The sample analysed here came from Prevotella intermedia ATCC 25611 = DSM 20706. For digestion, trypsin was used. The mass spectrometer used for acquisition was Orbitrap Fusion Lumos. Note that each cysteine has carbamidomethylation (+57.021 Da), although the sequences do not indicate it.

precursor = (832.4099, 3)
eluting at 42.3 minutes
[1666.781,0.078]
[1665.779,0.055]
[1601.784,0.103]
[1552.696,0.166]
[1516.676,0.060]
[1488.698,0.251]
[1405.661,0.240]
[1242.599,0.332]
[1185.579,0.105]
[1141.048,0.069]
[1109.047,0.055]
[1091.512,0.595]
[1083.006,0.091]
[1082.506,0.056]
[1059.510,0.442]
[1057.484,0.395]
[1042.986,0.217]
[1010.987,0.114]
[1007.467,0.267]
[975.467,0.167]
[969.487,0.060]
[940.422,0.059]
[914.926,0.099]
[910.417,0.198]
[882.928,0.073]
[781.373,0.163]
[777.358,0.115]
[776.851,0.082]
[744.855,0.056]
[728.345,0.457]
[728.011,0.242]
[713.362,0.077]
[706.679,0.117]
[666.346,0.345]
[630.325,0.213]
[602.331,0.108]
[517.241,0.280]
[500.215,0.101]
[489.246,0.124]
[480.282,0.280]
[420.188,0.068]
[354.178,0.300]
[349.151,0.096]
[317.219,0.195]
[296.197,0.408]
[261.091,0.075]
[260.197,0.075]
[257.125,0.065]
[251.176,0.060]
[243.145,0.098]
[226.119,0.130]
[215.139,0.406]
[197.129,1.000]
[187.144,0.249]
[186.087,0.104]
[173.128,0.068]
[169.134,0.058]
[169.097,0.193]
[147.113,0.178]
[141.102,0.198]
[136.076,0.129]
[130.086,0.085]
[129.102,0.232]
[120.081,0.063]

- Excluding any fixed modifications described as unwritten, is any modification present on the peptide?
  Yes - oxidation on M10.

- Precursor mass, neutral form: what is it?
  First m/z − 1.00728, then × 3: 2494.208 Da.

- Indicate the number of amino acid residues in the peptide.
  22 residues in total.

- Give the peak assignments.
  147.113 (y1 +K), 260.197 (y2 +I), 317.219 (y3 +G), 480.282 (y4 +Y), 666.346 (y6 +GE), 781.373 (y7 +D), 910.417 (y8 +E), 1057.484 (y9 +F), 1185.579 (y10 +K), 1242.599 (y11 +G), 1405.661 (y12 +Y), 1552.696 (y13 +M[Oxidation]), 776.851 (y13^2+), 1665.779 (y14 +I), 914.926 (y15^2+ +Y), 1007.467 (y17^2+ +GQ), 1042.986 (y18^2+ +A), 1091.512 (y19^2+ +P), 728.011 (y19^3+), 1141.048 (y20^2+ +V), 215.139 (b2 +IT), 129.102 (y1-H2O), 130.086 (y1-NH3), 1488.698 (y13-CH4SO), 744.855 (y13-CH4SO^2+), 1601.784 (y14-CH4SO), 882.928 (y15-CH4SO^2+), 975.467 (y17-CH4SO^2+), 1010.987 (y18-CH4SO^2+), 1059.510 (y19-CH4SO^2+), 1082.506 (y19-H2O^2+), 1083.006 (y19-NH3^2+), 1109.047 (y20-CH4SO^2+), 197.129 (b2-H2O), 296.197 (b3-H2O), 187.144 (a2), 141.102 (internal PA-CO), 169.097 (internal PA), 186.087 (internal GQ), 226.119 (internal PAG), 257.125 (internal AGQ), 349.151 (internal GQY), 354.178 (internal PAGQ), 420.188 (internal AGQY), 517.241 (internal PAGQY), 630.325 (internal PAGQYI), 120.081 (imm F), 136.076 (imm Y), 728.345 (y19^3+ isotope), 777.358 (y13^2+ isotope), 1666.781 (y14 isotope)

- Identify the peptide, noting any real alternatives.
  ITVPAGQYIM[Oxidation]YGKFEDGEYGIK (secure)